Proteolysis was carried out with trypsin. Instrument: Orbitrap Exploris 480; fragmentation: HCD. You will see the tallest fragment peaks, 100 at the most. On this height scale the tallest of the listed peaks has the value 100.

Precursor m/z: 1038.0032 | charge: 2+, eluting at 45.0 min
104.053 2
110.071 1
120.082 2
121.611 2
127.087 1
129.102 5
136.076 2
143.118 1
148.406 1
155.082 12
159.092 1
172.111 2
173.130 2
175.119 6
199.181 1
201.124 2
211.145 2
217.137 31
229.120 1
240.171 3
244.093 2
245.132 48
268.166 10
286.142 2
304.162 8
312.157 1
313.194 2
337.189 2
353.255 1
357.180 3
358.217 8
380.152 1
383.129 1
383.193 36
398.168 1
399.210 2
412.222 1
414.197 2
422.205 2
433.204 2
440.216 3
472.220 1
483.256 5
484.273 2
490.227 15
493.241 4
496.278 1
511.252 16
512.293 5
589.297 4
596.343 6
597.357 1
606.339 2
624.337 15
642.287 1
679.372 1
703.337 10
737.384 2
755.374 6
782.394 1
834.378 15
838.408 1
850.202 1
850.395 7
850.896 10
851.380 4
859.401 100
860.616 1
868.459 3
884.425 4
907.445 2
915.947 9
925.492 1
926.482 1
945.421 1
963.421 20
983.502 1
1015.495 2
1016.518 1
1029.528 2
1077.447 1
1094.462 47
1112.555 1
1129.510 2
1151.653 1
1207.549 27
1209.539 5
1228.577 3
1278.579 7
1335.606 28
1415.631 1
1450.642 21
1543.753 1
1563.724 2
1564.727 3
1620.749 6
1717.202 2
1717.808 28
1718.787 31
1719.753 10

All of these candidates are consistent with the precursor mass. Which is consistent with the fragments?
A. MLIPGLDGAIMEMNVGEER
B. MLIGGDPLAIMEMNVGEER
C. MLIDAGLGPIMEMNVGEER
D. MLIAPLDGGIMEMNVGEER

The answer is A. b and y ions with a match: 22 for A, 17 for B, 16 for C and 16 for D.

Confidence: 99%
Annotated peaks: 104.053 -> imm. M; 127.087 -> int PG-CO; 155.082 -> int PG; 175.119 -> y1; 201.124 -> int LD-CO; 211.145 -> int IP; 217.137 -> a2; 229.120 -> int LD; 244.093 -> int DGA; 245.132 -> b2; 268.166 -> int IPG; 286.142 -> int GLD; 304.162 -> y2; 357.180 -> int LDGA; 358.217 -> b3; 383.193 -> int PGLD; 433.204 -> y3; 440.216 -> int PGLDG; 472.220 -> y4-H2O; 490.227 -> y4; 511.252 -> int PGLDGA; 512.293 -> b5; 589.297 -> y5; 703.337 -> y6; 834.378 -> y7; 850.395 -> y16-H2O 2+; 850.896 -> y16-NH3 2+; 859.401 -> y16 2+; 868.459 -> b9; 915.947 -> y17 2+; 945.421 -> y8-H2O; 963.421 -> y8; 1077.447 -> y9-NH3; 1094.462 -> y9; 1207.549 -> y10; 1278.579 -> y11; 1335.606 -> y12; 1450.642 -> y13; 1563.724 -> y14; 1564.727 -> y14 iso1; 1620.749 -> y15; 1717.808 -> y16